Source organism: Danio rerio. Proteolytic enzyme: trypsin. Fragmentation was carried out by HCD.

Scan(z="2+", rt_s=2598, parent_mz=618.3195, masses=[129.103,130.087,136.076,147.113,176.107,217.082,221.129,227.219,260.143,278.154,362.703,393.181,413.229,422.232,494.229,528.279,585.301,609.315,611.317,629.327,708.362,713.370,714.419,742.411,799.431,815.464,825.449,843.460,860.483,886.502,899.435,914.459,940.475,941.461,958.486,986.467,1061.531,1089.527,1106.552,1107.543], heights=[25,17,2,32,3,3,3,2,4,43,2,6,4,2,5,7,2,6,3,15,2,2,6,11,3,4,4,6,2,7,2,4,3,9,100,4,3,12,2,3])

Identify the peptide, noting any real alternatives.
RELETLTDMK (99%)

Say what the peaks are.
129.103 (y(1)-H2O+), 130.087 (y(1)-NH3+), 147.113 (y(1)+), 217.082 (internal TD), 260.143 (y(2)-H2O+), 278.154 (y(2)+), 362.703 (b(6)-H2O++), 393.181 (y(3)+), 413.229 (b(7)-H2O++), 422.232 (b(7)++), 494.229 (y(4)+), 528.279 (b(4)+), 609.315 (parent-H2O++), 611.317 (b(5)-H2O+), 629.327 (b(5)+), 708.362 (y(6)+), 714.419 (a(6)+), 742.411 (b(6)+), 815.464 (a(7)+), 825.449 (b(7)-H2O+), 843.460 (b(7)+), 940.475 (b(8)-H2O+), 941.461 (b(8)-NH3+), 958.486 (b(8)+), 1061.531 (a(9)+), 1089.527 (b(9)+)

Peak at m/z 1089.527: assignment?
mz=1089.527; ion=b(9)+; description=the first 9 residues (RELETLTDM), charge 1+

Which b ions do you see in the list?
b4, b5, b6, b7, b8 and b9.

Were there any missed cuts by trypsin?
1 missed: after R1.